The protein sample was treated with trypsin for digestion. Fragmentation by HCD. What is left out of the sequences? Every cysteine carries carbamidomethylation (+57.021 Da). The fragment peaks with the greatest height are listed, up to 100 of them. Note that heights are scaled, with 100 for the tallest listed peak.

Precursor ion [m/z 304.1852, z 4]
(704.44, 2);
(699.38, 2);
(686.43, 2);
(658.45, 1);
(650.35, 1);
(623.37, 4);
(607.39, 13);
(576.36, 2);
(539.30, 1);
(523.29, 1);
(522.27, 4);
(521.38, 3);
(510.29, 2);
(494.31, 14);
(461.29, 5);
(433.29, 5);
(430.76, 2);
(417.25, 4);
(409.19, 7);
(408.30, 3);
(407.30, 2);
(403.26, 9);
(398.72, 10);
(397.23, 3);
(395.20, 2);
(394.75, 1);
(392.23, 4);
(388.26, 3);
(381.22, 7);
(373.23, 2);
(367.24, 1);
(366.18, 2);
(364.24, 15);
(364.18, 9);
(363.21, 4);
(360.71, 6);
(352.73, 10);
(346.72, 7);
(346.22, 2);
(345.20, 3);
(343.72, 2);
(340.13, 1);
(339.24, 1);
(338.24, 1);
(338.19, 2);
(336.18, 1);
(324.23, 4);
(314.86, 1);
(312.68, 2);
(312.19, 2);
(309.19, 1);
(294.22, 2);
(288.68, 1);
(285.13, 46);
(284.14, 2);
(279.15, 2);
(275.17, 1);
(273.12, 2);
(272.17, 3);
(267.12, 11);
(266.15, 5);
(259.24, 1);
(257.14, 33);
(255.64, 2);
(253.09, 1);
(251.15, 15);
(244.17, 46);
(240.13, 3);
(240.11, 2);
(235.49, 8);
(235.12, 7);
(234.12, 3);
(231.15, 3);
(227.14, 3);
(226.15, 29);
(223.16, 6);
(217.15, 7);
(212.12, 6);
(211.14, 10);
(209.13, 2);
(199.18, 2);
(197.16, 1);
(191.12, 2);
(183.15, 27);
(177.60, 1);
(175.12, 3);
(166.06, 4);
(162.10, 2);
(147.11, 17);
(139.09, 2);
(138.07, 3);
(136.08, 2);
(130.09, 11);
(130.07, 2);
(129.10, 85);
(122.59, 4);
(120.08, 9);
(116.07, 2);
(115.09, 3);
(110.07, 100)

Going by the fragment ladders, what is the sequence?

Precursor m/z = 304.1852, charge = 4+, neutral mass = 1212.712 Da.

y series, read from the C-terminus, starting from water plus a proton (19.018):
y1 147.11: +128.09 = K
y2 244.17: +97.06 = P
y3 381.22: +137.05 = H
y4 494.31: +113.09 = L/I
y5 607.39: +113.08 = L/I
y6 704.44: +97.05 = P
Delta (MH+ - last y): 509.28 = a stretch of undetermined residues

The b series goes from the N-terminus, and its starting value is a proton (1.007):
b2 285.13: +284.12 = a gap that fits F + H (order open)
b4 510.29: +225.16 = a gap that fits K + P (order open)

The steps fix <284.12><225.16>PLLHPK, where a mass stands for residues that they leave open. Mass does not tell L from I, so L stands for either.

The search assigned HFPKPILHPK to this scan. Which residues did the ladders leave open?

284.12 = HF (calculated 284.127)
225.16 = PK (calculated 225.148)
Whole peptide: calculated 1212.713 Da, measured 1212.712.

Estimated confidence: 99%
Fragment annotation:
mz,ion
110.07,immonium H
120.08,immonium F
122.59,y_2++
129.10,y_1-H2O+
130.09,y_1-NH3+
147.11,y_1+
183.15,internal PI-CO
191.12,y_3++
211.14,internal PI
223.16,internal LH-CO
226.15,y_2-H2O+
227.14,y_2-NH3+
235.12,internal HP
235.49,y_6+++
244.17,y_2+
251.15,internal LH
255.64,b_4++
257.14,a_2+
285.13,b_2+
324.23,internal PIL
339.24,internal KPI
352.73,y_6++
360.71,b_6++
363.21,y_3-H2O+
364.18,b_3-H2O+
364.24,internal ILH
373.23,internal FPK
381.22,y_3+
417.25,b_7++
461.29,internal PILH
494.31,y_4+
510.29,b_4+
607.39,y_5+
686.43,internal PKPILH
704.44,y_6+